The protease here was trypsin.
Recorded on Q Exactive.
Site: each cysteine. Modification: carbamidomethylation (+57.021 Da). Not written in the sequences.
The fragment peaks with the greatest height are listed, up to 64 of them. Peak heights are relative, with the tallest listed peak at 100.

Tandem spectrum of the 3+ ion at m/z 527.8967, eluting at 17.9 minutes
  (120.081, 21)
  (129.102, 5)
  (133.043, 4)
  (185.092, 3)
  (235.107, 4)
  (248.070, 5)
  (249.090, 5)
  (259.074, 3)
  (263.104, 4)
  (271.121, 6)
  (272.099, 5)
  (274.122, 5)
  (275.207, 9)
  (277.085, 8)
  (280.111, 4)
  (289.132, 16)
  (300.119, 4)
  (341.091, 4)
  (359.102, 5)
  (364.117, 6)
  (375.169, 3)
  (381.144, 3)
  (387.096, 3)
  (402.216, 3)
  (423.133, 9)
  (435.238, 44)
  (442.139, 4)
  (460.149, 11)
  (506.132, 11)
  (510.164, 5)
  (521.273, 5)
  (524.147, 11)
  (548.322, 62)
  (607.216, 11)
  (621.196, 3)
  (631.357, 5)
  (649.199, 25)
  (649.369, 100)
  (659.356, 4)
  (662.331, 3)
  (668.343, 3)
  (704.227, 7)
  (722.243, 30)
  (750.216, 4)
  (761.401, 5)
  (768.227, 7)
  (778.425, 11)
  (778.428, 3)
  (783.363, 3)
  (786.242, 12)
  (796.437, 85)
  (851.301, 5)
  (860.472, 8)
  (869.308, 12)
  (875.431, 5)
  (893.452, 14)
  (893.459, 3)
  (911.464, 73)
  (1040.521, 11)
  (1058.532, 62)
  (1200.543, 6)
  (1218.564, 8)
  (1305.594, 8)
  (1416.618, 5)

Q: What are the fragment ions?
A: y2 (275.207), y3 (435.238), y4 (548.322), y5 (649.369), y6 (796.437), y7 (911.464), y8 (1058.532), y9 (1218.564), y10 (1305.594), b2 (277.085), b3 (364.117), b4 (524.147), b6 (786.242), y1-H2O (129.102), y5-H2O (631.357), y6-H2O (778.428), y7-H2O (893.452), y8-H2O (1040.521), y9-H2O (1200.543), y11-H2O (1416.618), b2-H2O (259.074), b3-CH4SO (300.119), b4-CH4SO (460.149), b4-H2O (506.132), b5-CH4SO (607.216), b6-CH4SO (722.243), b6-H2O (768.227), b7-CH4SO (869.308), a2 (249.090), int(FD-CO) (235.107), int(SC) (248.070), int(FD) (263.104), int(LC) (274.122), int(CK) (289.132), int(TLC) (375.169), int(LCK) (402.216), int(CFD) (423.133), int(SCFD) (510.164), immonium F (120.081), immonium C(cam) (133.043)

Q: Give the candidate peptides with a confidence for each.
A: M[+15.9949]ESCFDFTLCKK
ID confidence: firm

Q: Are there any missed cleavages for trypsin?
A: 1 (after K11).

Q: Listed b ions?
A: b2, b3, b4 and b6.

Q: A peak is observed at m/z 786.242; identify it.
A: The signal at m/z 786.242 is annotated b6: the first 6 residues (MESCFD), charge 1+.

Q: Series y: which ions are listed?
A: y2, y3, y4, y5, y6, y7, y8, y9 and y10.